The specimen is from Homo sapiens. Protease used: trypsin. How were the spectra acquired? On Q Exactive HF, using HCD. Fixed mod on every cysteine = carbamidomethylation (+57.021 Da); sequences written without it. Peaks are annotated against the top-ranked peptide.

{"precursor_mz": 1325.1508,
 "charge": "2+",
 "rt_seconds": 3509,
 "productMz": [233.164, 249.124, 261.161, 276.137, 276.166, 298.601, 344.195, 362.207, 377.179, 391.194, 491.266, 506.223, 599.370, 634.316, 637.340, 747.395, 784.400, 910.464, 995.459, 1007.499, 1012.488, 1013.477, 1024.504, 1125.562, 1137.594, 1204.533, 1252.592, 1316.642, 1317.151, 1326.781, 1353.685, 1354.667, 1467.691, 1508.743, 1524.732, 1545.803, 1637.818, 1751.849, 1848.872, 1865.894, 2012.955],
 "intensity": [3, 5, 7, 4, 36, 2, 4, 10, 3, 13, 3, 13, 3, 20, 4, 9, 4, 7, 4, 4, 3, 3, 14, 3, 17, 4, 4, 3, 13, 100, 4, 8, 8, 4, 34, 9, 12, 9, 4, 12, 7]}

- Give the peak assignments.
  {"a2": 233.164, "internal FT": 249.124, "b2": 261.161, "internal FQ": 276.137, "y2": 276.166, "b3-H2O": 344.195, "b3": 362.207, "internal TFQ": 377.179, "y3": 391.194, "b4-H2O": 491.266, "y4": 506.223, "y5": 634.316, "b5": 637.340, "y6": 747.395, "b6": 784.400, "y7": 910.464, "b8-NH3": 995.459, "y8-NH3": 1007.499, "b8": 1012.488, "y8": 1024.504, "b9": 1125.562, "y9": 1137.594, "parent-NH3²⁺": 1316.642, "y11": 1353.685, "y12": 1467.691, "y13": 1524.732, "y14": 1637.818, "y15": 1751.849, "y16-NH3": 1848.872, "y16": 1865.894, "y17": 2012.955}

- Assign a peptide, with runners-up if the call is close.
  1) LFTFQFNNLGNTDINYIKDDTR [almost certain]

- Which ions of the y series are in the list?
  y2, y3, y4, y5, y6, y7, y8, y9, y11, y12, y13, y14, y15, y16 and y17.

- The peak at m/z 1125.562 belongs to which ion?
  The annotation at m/z 1125.562 is b9, which stands for the first 9 residues (LFTFQFNNL), charge 1+.

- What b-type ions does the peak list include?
  b2, b3, b5, b6, b8 and b9.